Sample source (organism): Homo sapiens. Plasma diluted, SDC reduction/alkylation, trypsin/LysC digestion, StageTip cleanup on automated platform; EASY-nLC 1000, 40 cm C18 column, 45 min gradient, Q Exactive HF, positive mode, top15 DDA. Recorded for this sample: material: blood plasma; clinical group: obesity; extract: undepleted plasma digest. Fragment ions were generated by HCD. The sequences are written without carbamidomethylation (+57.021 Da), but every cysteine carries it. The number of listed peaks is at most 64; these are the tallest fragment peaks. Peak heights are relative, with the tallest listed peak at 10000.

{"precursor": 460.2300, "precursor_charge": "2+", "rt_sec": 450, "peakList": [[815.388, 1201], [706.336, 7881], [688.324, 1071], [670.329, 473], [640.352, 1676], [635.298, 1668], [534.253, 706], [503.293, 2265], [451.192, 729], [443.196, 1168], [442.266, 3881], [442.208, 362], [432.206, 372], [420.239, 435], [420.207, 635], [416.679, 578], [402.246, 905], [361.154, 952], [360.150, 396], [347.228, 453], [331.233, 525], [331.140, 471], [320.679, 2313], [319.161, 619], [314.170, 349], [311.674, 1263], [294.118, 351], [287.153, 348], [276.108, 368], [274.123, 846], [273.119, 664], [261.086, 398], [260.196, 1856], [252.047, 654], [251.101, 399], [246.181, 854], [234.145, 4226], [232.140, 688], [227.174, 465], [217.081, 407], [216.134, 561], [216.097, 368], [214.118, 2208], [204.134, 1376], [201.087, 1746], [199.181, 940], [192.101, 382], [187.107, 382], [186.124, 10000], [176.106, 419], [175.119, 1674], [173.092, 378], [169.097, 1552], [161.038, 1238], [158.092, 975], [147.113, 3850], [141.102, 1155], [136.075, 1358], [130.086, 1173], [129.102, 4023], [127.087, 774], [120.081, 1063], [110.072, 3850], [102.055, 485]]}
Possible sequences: {"NVATNTDGK": "99%"}
PTMs: none
Elemental formula: C36H62N12O16
Monoisotopic mass: 918.4407 Da
Precursor mass error: +5.2 ppm
Protein match: Fibrinogen beta chain (FGB, P02675)
Protein positions: 305-313
Taxon: Homo sapiens
Neutral mass: 918.445 Da
Order not fixed by the main ion series: N1-V2
Annotated peaks: 129.102 [y1-H2O], 130.086 [y1-NH3], 147.113 [y1], 186.124 [a2], 187.107 [y2-NH3], 204.134 [y2], 214.118 [b2], 319.161 [y3], 420.207 [y4], 534.253 [y5], 635.298 [y6], 688.324 [y7-H2O], 706.336 [y7]